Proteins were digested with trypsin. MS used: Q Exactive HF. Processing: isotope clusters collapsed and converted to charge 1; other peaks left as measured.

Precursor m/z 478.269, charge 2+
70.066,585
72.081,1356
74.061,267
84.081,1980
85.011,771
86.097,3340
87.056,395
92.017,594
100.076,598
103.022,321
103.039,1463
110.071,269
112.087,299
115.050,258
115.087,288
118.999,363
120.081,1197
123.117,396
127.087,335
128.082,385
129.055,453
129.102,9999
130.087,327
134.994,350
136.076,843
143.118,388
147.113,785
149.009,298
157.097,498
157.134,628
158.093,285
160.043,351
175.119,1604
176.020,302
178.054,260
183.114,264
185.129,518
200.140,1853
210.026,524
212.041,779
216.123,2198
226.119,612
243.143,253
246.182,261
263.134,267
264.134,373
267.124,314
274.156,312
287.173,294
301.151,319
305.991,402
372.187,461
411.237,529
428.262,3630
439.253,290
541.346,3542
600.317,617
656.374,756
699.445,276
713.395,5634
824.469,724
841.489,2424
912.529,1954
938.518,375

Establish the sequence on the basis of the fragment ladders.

In neutral form, the 2+ precursor at m/z 478.269 has a mass of 954.523 Da.

y ladder (C-terminus first), start = water + proton (19.018):
y1 175.119: +156.101 = R
y? 428.262: +253.143 = possibly P + R
y? 541.346: +113.084 = L/I
y? 656.374: +115.028 = D
y? 713.395: +57.021 = G
y? 841.489: +128.094 = K
Gap between the last y ion and the whole peptide (MH+): 114.04 = a gap consistent with N, or G + G

The b series is read from the N-terminus and starts from a proton (1.007):
b? 115.050: +114.043 = a gap consistent with N, or G + G
b? 243.143: +128.093 = K

Result: [114.043]KGDL[253.143]R, incomplete where a mass is shown. I and L are not distinguished.

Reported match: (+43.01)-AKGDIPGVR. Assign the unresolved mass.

114.043 Da is (+43.01)-A, whose residues add up to 114.043.
253.143 Da is PGV, whose residues add up to 253.143.
Total: 954.525 Da calculated, 954.523 Da from the precursor.

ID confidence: 90%
Ions assigned: 70.066 = immonium P, 72.081 = immonium V, 84.081 = immonium K-NH3, 86.097 = immonium L/I, 87.056 = a1, 112.087 = immonium R-NH3, 115.050 = b1, 129.102 = internal-GV-CO, 157.097 = internal-GV, 158.093 = y1-NH3, 175.119 = y1, 226.119 = b2-NH3, 243.143 = b2, 301.151 = internal-KGD, 411.237 = y4-NH3, 428.262 = y4, 541.346 = y5, 656.374 = y6, 713.395 = y7, 824.469 = y8-NH3, 841.489 = y8